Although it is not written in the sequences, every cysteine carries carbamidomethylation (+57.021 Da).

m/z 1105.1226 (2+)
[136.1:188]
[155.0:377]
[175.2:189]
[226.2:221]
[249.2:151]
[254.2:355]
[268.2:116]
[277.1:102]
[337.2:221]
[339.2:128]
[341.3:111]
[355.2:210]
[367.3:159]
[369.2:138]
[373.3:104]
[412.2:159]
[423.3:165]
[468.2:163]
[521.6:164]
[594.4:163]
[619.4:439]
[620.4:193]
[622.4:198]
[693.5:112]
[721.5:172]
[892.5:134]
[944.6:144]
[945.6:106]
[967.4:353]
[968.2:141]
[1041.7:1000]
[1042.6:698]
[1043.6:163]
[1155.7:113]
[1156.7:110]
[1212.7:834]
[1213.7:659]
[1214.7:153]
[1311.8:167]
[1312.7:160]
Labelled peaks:
y1 +R 175.2
y3 +VV 373.3
y5 +FV 619.4
y8 +PID 944.6
y9 +P 1041.7
y10 +N 1155.7
y11 +G 1212.7
y12 +V 1311.8
y19++ 967.4
b2 +LY 277.1
y3-H2O 355.2
a2 249.2
imm(Y) 136.1
y5 M+1 620.4
y8 M+1 945.6
y9 M+1 1042.6
y11 M+1 1213.7
y12 M+1 1312.7
Match: LYPGVTGPLVGNPPIDFVVVR [90%]
Modifications: none; Formula: C105H165N25O27; Monoisotopic mass: 2208.2307 Da; Mass error: -0.0 ppm; From protein: 3-isopropylmalate dehydrogenase (leuB, I7G821); Protein positions: 105-125; Measured neutral mass: 2208.231 Da; Stretches of unproven order: L1-Y2, P3-L9, P14-D16, F17-V18

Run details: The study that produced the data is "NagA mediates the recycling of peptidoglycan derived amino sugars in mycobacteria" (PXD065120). Sampled organism(s): Mycolicibacterium smegmatis. Cleaved with trypsin. Source instrument: Orbitrap Fusion. Fragments were measured at unit resolution, so match them within 0.5 m/z.